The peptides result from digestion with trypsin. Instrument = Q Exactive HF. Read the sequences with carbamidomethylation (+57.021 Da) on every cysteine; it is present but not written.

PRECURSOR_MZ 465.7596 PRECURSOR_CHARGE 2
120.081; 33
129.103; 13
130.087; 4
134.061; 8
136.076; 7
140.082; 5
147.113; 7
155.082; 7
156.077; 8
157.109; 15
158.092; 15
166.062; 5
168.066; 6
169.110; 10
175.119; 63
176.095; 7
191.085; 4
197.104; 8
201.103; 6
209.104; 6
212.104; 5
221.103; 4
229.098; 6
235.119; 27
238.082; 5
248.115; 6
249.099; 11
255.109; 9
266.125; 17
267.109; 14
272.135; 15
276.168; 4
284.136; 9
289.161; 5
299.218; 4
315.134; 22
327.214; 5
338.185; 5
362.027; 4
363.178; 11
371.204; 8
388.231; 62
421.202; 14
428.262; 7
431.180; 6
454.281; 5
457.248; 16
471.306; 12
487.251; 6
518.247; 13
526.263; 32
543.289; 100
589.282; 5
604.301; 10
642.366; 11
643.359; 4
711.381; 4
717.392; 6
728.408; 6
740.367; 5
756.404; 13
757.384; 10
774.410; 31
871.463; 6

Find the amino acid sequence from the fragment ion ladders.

Given a precursor m/z of 465.7596 and a charge of 2+, the neutral mass equals 929.505 Da.

We read the y series from the C-terminus, starting from water plus a proton (19.018):
y1 175.119: +156.101 = R
y2 289.161: +114.042 = N
y3 388.231: +99.070 = V
y5 604.301: +216.070 = possibly D + T, or E + S
y6 717.392: +113.091 = L/I
y7 774.410: +57.018 = G
From the last y ion up to MH+: 156.10 = R

b series, N-terminal residue first, counted from a proton (1.007):
b 327.214: +326.207 = an unassigned stretch
b 428.262: +101.048 = T
b 543.289: +115.027 = D
b 756.404: +213.115 = possibly G + R, or N + V
What remains between the final b ion and the whole peptide (MH+, less water)? 156.10 = R

With a calculated mass of 929.504 Da, RGLTDVNR is the matched peptide. The masses do not tell L from I, so that choice is not read from the ladders.

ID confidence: very high
Marked peaks: y1 +R at 175.119, y2 +N at 289.161, y3 +V at 388.231, y5 +TD at 604.301, y6 +L at 717.392, y7 +G at 774.410, b3 +RGL at 327.214, b4 +T at 428.262, b5 +D at 543.289, b7 +VN at 756.404, y1-H2O at 157.109, y1-NH3 at 158.092, y2-NH3 at 272.135, y3-NH3 at 371.204, y7-NH3 at 757.384, b2-NH3 at 197.104, b5-NH3 at 526.263, a3 at 299.218, a7 at 728.408, precursor-NH3 2+ at 457.248